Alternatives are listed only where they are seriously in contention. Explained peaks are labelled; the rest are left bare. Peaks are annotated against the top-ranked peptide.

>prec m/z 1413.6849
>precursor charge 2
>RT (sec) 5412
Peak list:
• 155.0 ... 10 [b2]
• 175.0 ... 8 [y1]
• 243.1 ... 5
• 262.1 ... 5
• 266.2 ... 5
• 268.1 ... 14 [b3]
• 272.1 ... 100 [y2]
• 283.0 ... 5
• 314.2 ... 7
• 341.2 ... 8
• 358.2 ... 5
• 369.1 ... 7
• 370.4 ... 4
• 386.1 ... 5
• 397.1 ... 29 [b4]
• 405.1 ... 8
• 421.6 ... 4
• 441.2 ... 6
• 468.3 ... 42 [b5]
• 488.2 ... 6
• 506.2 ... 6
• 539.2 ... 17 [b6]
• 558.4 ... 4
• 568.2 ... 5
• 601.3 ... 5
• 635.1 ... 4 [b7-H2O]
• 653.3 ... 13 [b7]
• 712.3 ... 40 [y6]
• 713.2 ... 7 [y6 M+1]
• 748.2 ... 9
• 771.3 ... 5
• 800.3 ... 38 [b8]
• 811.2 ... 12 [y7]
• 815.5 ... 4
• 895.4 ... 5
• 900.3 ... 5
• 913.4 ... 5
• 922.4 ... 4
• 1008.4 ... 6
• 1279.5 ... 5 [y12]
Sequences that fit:
1. [Delta:H(2)C(2)]-AGIEAANFPFC[Carbamidomethyl]TIEPNTGVVPMPDPR: 40%

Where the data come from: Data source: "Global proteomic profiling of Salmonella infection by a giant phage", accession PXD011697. Sample species: Salmonella phage SPN3US. Experimental condition: material: cells; medium: M9CA medium with glucose. Proteins were subjected to digestion with trypsin. Analysis was carried out on Orbitrap Fusion Lumos. Fragment tolerance: 0.5 m/z.